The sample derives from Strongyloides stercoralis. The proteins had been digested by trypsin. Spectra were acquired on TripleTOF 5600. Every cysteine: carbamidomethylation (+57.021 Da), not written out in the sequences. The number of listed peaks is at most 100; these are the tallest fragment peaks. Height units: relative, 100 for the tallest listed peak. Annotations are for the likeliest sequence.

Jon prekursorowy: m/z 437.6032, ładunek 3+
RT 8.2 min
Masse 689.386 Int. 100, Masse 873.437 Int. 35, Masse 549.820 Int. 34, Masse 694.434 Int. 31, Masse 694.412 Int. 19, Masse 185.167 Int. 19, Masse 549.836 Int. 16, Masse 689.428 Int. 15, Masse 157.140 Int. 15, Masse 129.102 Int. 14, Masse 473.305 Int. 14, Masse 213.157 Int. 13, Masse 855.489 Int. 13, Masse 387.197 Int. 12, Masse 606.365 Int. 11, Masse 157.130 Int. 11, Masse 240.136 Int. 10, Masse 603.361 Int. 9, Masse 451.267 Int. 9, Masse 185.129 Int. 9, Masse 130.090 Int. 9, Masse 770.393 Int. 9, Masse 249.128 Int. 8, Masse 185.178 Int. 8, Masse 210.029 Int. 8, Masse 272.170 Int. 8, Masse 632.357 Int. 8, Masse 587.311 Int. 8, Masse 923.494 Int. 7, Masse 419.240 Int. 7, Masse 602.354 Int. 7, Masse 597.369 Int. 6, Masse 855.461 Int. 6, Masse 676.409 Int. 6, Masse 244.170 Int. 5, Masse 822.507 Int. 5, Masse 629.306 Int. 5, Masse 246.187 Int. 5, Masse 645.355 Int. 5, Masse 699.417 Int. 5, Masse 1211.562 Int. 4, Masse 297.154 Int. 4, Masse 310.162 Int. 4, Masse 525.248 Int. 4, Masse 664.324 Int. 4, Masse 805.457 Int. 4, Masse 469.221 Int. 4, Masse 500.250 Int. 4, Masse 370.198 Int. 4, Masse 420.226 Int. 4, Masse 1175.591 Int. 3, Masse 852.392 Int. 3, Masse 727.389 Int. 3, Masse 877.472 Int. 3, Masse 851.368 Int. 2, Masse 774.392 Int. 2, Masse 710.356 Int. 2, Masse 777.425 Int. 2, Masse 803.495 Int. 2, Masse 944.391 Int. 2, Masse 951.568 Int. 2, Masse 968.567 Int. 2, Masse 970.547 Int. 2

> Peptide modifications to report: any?
No, none to report.

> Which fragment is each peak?
244.170 is y2 | 597.369 is y5 | 694.434 is y6 | 822.507 is y7 | 951.568 is y8 | 549.820 is y9++ | 606.365 is y10++ | 213.157 is b2 | 129.102 is y1-H2O | 185.167 is a2 | 451.267 is int. KPPQ

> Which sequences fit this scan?
VLFEKPPQKPK
Posterior probability: 0.99

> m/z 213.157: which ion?
You are looking at b2 at m/z 213.157, which corresponds to the first 2 residues (VL), charge 1+.

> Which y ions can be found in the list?
y2, y5, y6, y7, y8, y9 and y10.

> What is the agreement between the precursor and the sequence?
Taking 437.5992 as the calculated m/z, the error equals +9.1 ppm.

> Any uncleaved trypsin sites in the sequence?
None were missed.